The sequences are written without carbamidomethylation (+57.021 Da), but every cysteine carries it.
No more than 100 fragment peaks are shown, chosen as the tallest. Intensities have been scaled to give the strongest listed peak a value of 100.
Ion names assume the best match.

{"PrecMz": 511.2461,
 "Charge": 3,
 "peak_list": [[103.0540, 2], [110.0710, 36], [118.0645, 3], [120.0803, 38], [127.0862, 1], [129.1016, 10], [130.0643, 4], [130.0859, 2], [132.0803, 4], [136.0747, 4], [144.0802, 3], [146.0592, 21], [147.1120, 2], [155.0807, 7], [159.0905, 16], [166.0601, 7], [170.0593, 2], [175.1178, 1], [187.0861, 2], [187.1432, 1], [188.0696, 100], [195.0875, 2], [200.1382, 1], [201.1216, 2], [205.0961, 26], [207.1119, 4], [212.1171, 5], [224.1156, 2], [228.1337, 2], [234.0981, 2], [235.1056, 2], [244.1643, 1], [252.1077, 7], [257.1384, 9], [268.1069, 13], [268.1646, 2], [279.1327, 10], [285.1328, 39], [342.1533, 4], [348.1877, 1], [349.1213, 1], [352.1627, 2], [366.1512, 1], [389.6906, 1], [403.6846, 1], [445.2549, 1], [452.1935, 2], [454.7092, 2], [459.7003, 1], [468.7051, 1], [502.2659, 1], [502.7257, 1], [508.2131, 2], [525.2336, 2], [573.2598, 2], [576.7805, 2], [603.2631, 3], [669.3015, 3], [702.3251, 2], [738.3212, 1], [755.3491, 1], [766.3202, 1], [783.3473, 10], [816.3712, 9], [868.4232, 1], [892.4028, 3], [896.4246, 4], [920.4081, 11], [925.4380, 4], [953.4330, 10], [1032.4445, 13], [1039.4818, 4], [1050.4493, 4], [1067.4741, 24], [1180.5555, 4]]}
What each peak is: y_1 (205.0961), y_2 (352.1627), b_2 (285.1328), b_3 (342.1533), b_6 (603.2631), b_7 (702.3251), b_8 (816.3712), b_9 (953.4330), b_10 (1067.4741), b_11 (1180.5555), y_1-H2O (187.0861), b_9-NH3++ (468.7051), b_10-NH3 (1050.4493), b_10-H2O++ (525.2336), a_2 (257.1384), a_9 (925.4380), a_10 (1039.4818), int(HG) (195.0875), int(NL-CO) (200.1382), int(NL) (228.1337), int(NH) (252.1077), int(NHN) (366.1512), imm H (110.0710), imm F (120.0803), imm W (159.0905)
Interpretation: FHGGGFVNHNLFW
Reliability: 0.99
Alternatives: none
Calculated mass: 1530.7157 Da
Intensity explained: 47%
Bonds covered: 9 of 12
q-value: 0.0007
Cleavage: one end was not made by the enzyme
Residues whose order the peaks leave open: F1-H2, G4-F6

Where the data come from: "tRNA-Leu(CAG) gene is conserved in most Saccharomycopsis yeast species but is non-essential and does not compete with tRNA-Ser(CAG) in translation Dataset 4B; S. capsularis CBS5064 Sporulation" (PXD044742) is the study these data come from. The analysed material came from Saccharomycopsis capsularis. Recorded for this sample: strain: CBS 5064; material: cells; treatment: sporulation conditions; medium: YM agar; time: 24 days at 25 °C. Cleaved with trypsin. The instrument in this experiment was Q Exactive. Processing: isotope clusters collapsed and converted to charge 1; other peaks left as measured.